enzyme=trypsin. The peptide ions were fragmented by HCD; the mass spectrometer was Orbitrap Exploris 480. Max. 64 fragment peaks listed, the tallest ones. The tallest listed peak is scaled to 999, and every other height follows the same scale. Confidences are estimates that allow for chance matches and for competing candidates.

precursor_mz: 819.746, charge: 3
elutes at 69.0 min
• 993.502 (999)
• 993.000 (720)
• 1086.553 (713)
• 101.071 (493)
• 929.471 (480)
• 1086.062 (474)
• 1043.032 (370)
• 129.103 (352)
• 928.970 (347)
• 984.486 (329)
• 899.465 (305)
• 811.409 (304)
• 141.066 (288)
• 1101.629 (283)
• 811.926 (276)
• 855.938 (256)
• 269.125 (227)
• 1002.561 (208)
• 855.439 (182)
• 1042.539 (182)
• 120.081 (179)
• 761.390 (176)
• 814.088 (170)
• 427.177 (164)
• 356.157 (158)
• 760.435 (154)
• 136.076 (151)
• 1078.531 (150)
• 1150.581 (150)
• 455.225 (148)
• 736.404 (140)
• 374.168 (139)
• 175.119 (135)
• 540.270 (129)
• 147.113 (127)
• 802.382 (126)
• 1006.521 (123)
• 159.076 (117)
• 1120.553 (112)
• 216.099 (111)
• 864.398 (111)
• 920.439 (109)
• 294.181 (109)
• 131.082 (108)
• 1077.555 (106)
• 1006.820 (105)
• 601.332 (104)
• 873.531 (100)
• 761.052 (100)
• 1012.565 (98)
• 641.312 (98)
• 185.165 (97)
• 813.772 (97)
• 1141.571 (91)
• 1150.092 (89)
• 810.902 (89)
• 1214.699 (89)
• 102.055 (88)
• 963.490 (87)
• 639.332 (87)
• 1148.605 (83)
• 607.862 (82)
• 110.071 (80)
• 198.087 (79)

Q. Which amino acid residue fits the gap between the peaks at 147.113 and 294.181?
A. The separation is 147.068, consistent with phenylalanine (F) at residue mass 147.068.

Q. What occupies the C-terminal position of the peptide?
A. Lysine [K].

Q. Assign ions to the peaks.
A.
| m/z | ion |
|---|---|
| 147.11 | y1+ |
| 294.18 | y2+ |
| 736.40 | y6+ |
| 899.47 | y7+ |
| 1012.57 | y8+ |
| 811.93 | y13++ |
| 855.44 | y14++ |
| 928.97 | y15++ |
| 993.00 | y16++ |
| 1042.54 | y17++ |
| 1086.06 | y18++ |
| 1150.09 | y19++ |
| 159.08 | b2+ |
| 374.17 | b4+ |
| 1120.55 | b10+ |
| 129.10 | y1-H2O+ |
| 920.44 | y15-NH3++ |
| 984.49 | y16-NH3++ |
| 1077.56 | y18-NH3++ |
| 1141.57 | y19-NH3++ |
| 141.07 | b2-H2O+ |
| 269.13 | b3-H2O+ |
| 356.16 | b4-H2O+ |
| 455.23 | b5-H2O+ |
| 131.08 | a2+ |
| 814.09 | precursor-NH3+++ |
| 198.09 | internal QS-H2O |
| 216.10 | internal QS |
| 101.07 | Q immonium |
| 102.06 | E immonium |
| 120.08 | F immonium |
| 136.08 | Y immonium |
| 855.94 | y14++ iso1 |
| 929.47 | y15++ iso1 |
| 993.50 | y16++ iso1 |
| 1043.03 | y17++ iso1 |

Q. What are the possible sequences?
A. GTQSVQFSREPNNLYNLNTFK
Probability correct: 99%
Next best: none in contention

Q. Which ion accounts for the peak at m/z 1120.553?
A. Ion b10+ is the peak at m/z 1120.553: the first 10 residues (GTQSVQFSRE), charge 1+.

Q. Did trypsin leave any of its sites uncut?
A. 1, located after R9.